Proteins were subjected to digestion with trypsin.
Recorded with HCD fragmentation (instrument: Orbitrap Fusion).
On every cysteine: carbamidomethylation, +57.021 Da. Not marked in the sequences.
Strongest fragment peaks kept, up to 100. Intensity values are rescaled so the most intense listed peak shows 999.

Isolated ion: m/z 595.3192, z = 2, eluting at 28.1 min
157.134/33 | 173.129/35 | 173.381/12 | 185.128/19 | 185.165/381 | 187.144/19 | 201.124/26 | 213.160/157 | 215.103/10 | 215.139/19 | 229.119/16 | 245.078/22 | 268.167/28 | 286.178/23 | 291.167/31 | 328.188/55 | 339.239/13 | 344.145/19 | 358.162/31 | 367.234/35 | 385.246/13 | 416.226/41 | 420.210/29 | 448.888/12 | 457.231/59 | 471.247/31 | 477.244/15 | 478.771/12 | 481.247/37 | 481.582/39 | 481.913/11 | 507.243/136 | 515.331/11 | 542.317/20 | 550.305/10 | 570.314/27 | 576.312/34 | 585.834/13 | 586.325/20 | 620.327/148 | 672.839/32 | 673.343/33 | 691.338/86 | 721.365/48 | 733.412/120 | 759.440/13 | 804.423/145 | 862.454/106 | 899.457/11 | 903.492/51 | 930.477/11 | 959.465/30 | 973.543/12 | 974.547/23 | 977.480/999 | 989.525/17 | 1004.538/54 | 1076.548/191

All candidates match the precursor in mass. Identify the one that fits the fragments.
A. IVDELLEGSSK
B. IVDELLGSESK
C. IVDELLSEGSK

Candidate C, IVDELLSEGSK. The b and y ions that match come to 10 for A, 10 for B and 12 for C.

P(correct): 0.99
Annotated peaks: {"y9": 977.480, "a2": 185.165, "y10": 1076.548, "b2": 213.160, "y6": 620.327, "y5": 507.243, "y7": 733.412, "y8": 862.454, "b4": 457.231, "b3": 328.188, "int LS-CO": 173.129, "int DEL": 358.162, "y3": 291.167, "int DELL": 471.247, "y9-H2O": 959.465, "y4": 420.210, "b5": 570.314, "int LS": 201.124, "int DE": 245.078, "a5": 542.317, "int VDE": 344.145, "int VD": 215.103}